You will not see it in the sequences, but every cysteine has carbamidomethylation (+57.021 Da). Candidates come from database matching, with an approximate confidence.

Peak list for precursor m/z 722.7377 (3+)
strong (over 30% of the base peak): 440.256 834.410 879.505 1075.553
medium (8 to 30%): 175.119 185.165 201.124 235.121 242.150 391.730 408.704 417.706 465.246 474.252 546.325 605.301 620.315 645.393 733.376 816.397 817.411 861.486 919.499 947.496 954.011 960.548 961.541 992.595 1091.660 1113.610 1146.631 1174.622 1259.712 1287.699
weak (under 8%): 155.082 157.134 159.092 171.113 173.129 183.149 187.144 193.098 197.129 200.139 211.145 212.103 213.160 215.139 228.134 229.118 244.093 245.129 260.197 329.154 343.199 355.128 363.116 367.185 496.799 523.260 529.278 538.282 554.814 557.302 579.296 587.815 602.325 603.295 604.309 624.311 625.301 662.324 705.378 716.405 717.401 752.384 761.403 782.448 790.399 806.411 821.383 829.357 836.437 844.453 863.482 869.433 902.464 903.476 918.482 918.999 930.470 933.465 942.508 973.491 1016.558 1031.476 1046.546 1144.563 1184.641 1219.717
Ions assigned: internal-LG at 171.11; internal-VT-28 at 173.13; internal-IP-28 at 183.15; internal-VI-28 at 185.17; internal-TI-28 at 187.14; internal-TI-18 at 197.13; internal-QV-28 at 200.14; internal-VT at 201.12; internal-IP at 211.15; internal-VI at 213.16; internal-TI at 215.14; internal-QV at 228.13; internal-PH at 235.12; internal-IQ at 242.15; y2 at 260.20; b3 at 329.15; internal-TIQ at 343.20; b7^2 at 367.19; y7^2 at 391.73; b8-18^2 at 408.70; b8^2 at 417.71; y8^2 at 440.26; b9-18^2 at 465.25; b9^2 at 474.25; y9^2 at 496.80; b10-18^2 at 529.28; b10^2 at 538.28; y5 at 546.33; b11-17^2 at 579.30; b11^2 at 587.82; b5 at 605.30; internal-PHVTNA at 620.32; y6 at 645.39; b6 at 662.32; y7 at 782.45; a8 at 806.41; b8-18 at 816.40; b8 at 834.41; y8 at 879.51; a9 at 919.50; b9-17 at 930.47; b9 at 947.50; b18^2 at 954.01; y9 at 992.60; b10 at 1075.55; y10 at 1091.66; a11 at 1146.63; b11 at 1174.62; y11 at 1219.72; a12 at 1259.71; b12 at 1287.70
Proposed peptides:
- RGDYLGATIQVIPHVTNAIK [99%]
Modified residues: none
Chemical formula: C97H160N28O28
Calculated monoisotopic mass: 2165.1957 Da
Mass error: -2.0 ppm
Matched intensity: 75%
Backbone bonds with an ion: 13 of 19
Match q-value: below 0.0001
Stretches of unproven order: R1-D3, Y4-L5, T16-A18, I19-K20

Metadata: Material from Methylocystis hydrogenophila was analysed. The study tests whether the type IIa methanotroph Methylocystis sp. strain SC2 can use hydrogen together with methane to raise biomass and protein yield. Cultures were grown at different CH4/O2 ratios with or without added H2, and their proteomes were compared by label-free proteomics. Conditions of this sample: strain: SC2; material: cells. Proteolysis was carried out with trypsin. Instrument = Q Exactive.